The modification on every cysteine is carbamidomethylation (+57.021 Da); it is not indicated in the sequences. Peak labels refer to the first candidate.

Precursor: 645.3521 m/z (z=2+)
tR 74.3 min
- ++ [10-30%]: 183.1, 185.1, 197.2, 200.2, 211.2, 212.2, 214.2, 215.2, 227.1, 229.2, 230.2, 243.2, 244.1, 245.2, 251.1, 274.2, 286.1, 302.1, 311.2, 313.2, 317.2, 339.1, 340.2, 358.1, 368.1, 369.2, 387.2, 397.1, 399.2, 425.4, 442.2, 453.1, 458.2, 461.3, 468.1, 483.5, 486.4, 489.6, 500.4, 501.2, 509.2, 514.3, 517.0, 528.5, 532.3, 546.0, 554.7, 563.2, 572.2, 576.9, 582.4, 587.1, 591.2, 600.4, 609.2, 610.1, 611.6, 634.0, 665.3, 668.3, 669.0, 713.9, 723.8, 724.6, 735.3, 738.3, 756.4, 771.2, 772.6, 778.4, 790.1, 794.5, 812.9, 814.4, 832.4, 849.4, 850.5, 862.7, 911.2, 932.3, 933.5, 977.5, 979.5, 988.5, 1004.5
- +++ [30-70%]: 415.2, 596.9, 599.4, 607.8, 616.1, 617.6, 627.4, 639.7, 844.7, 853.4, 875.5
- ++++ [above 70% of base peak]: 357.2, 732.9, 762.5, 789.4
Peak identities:
ion	m/z
y2-NH3	243.2
b3	286.1
y3-NH3	340.2
y3	357.2
y3 13C	358.1
a4	387.2
b4-H2O	397.1
b4	415.2
y4	486.4
y5-NH3	582.4
y5	599.4
y5 13C	600.4
y6	762.5
y7	875.5
b8	933.5
y8	1004.5
Candidate sequences: {"IGDELYLEPLK": "99%"}
PTMs: none; Chemical formula: C60H96N12O19; Precursor mass error: -1.4 ppm; Share of listed intensity explained: 23%; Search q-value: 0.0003; Taxon: Mus musculus; Measured neutral mass: 1288.690 Da; Order not shown by the fragments: I1-D3, P9-K11

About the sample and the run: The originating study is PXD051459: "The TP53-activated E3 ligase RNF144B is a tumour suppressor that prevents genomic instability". Sample origin: Mus musculus. Recorded for this sample: material: oncogene-expressing (E1A, HRas G12V) mouse embryonic fibroblasts; genotype: Rnf144b knockdown (shRNA); medium: DMEM with 10% FBS. Digestion protease: trypsin. The instrument in this experiment was Orbitrap Eclipse; ions were fragmented by HCD. Fragment m/z values are accurate only to about 0.5.